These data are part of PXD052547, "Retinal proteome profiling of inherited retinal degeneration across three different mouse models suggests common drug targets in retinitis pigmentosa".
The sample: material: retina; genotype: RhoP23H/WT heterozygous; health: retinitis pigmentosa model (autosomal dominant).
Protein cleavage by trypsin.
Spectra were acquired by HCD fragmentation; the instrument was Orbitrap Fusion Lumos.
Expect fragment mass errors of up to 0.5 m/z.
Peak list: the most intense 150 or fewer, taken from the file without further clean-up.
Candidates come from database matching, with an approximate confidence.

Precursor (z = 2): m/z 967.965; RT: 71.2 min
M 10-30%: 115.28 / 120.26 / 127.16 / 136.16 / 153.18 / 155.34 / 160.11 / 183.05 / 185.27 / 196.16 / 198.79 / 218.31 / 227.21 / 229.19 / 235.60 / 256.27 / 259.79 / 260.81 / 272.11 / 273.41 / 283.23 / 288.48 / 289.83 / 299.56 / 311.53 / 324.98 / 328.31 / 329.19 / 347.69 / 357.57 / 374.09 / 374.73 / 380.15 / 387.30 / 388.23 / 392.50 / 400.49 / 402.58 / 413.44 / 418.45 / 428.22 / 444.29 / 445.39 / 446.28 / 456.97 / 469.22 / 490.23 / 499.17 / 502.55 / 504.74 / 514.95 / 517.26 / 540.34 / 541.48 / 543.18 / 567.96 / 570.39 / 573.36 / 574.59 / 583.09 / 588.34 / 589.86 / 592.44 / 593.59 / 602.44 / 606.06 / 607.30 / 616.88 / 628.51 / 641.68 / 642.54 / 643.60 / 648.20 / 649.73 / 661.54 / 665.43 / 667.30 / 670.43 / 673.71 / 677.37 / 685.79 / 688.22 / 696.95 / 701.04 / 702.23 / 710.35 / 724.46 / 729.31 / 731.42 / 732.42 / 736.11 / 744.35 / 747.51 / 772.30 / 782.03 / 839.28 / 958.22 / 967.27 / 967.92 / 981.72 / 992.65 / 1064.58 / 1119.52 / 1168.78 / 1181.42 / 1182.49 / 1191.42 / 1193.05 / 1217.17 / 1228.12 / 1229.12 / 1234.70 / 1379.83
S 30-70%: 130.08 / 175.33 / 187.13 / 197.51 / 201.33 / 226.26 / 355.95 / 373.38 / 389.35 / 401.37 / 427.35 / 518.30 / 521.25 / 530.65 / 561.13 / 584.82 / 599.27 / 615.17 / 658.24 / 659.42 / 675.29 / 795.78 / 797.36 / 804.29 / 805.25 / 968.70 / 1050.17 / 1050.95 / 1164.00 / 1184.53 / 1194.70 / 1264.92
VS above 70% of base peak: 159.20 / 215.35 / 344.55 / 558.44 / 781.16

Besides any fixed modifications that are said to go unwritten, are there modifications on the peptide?
No reportable modification.

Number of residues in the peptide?
The peptide is 18 residues long.

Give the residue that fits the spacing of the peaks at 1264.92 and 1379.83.
It works out to 114.91, which fits aspartate (D) (residue mass 115.03).

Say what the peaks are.
175.33 y1 +R, 389.35 y3 +VD, 490.23 y4 +T, 724.46 y6 +YA, 1164.00 y11, 1264.92 y12 +T, 1379.83 y13 +D, 215.35 b2 +DV, 328.31 b3 +I, 772.30 b7, 187.13 a2, 136.16 imm Y

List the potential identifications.
DVIPMDTLGPDGYATVDR
Match confidence: very strong, 99%

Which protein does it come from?
Splicing regulator ARVCF (Arvcf, P98203), residues 889 to 906.

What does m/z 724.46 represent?
m/z 724.46 represents y6, namely the last 6 residues (YATVDR), charge 1+.